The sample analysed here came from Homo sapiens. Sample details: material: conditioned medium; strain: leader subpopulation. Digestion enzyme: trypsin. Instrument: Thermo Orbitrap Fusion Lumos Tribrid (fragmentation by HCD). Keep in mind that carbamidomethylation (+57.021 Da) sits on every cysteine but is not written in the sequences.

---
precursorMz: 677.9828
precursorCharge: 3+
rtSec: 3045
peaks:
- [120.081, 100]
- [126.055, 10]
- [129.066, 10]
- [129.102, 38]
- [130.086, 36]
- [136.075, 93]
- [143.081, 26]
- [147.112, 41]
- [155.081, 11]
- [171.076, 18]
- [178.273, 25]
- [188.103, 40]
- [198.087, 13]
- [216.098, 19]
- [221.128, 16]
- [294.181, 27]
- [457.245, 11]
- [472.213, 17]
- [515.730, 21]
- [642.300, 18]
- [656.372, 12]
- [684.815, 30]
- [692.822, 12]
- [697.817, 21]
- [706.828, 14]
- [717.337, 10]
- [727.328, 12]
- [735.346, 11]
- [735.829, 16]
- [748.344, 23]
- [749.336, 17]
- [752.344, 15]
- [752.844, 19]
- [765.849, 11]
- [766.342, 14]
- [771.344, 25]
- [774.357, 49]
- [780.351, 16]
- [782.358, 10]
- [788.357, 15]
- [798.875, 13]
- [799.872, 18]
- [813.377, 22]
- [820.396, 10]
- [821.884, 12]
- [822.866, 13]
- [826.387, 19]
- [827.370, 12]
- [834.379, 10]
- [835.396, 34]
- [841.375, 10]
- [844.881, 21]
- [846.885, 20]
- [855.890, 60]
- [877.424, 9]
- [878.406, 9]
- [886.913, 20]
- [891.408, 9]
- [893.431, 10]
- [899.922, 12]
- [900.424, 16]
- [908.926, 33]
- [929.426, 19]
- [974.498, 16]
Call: not identified
Neutral mass: 2030.927 Da